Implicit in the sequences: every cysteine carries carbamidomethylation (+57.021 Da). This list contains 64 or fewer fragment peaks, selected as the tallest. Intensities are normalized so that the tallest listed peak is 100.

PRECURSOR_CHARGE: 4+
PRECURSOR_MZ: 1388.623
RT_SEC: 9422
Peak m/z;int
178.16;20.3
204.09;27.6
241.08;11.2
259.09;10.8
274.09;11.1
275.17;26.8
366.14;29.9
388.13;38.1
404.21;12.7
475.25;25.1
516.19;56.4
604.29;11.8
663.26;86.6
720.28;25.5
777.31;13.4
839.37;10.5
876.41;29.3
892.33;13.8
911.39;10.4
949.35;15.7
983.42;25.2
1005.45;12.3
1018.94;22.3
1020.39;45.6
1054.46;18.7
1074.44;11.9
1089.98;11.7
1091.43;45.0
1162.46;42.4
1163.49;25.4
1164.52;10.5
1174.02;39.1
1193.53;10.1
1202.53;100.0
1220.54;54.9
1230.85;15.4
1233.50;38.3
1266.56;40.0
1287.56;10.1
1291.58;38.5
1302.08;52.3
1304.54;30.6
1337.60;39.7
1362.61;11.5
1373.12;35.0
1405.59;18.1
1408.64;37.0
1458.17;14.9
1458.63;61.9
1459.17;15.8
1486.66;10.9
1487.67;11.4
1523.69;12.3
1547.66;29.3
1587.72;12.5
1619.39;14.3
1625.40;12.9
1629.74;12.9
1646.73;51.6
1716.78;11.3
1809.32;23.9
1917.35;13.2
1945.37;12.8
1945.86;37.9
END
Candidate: no peptide assigned
Precursor neutral mass: 5550.463 Da

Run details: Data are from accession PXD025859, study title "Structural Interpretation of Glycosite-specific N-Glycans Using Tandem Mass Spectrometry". Experimental condition: organism: Mus musculus; material: brain; treatment: untreated; extract: C18 desalting, MAX then HILIC glycopeptide enrichment. Enzymatic digestion was performed using trypsin. MS instrument: Orbitrap Fusion Lumos | fragmentation: HCD.